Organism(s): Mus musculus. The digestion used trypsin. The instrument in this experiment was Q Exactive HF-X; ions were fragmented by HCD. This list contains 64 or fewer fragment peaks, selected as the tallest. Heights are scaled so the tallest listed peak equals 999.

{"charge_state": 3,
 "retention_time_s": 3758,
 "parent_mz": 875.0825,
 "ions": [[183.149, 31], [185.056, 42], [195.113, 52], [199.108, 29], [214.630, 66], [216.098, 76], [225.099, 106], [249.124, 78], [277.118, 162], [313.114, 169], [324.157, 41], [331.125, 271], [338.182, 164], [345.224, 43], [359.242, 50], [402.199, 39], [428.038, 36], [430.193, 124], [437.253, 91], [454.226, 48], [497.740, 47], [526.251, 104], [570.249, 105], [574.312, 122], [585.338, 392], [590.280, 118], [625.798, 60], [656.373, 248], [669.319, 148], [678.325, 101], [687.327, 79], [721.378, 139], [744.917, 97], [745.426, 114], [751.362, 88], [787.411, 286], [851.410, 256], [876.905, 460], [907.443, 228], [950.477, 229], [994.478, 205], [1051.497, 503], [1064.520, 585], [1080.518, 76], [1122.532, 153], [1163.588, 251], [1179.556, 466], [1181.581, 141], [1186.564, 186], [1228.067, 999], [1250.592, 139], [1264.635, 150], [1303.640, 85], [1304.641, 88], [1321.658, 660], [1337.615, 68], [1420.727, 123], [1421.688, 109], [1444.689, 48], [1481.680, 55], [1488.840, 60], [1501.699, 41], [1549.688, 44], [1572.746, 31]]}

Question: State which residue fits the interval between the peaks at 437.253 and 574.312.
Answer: The separation is 137.059, consistent with histidine (H) at residue mass 137.059.

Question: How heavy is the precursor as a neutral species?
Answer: Result 2622.226 Da; calc: (m/z − 1.00728) × 3.

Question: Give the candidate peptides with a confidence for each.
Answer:
#1 APPEFVRDVMGSSAGAGSGEFHVYR, 0.99

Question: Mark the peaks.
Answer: 338.182 (y2), 437.253 (y3), 574.312 (y4), 721.378 (y5), 907.443 (y7), 454.226 (y7++), 994.478 (y8), 497.740 (y8++), 1051.497 (y9), 526.251 (y9++), 1122.532 (y10), 1179.556 (y11), 590.280 (y11++), 1250.592 (y12), 625.798 (y12++), 1337.615 (y13), 669.319 (y13++), 1481.680 (y15), 1228.067 (y23++), 851.410 (y24+++), 687.327 (b13++), 1444.689 (b14), 1501.699 (b15), 751.362 (b15++), 1572.746 (b16), 1181.581 (b11-H2O), 678.325 (b13-H2O++), 195.113 (int(PP)), 216.098 (int(SAG)), 249.124 (int(EF-CO)), 277.118 (int(EF)), 324.157 (int(PPE)), 331.125 (int(GSGE))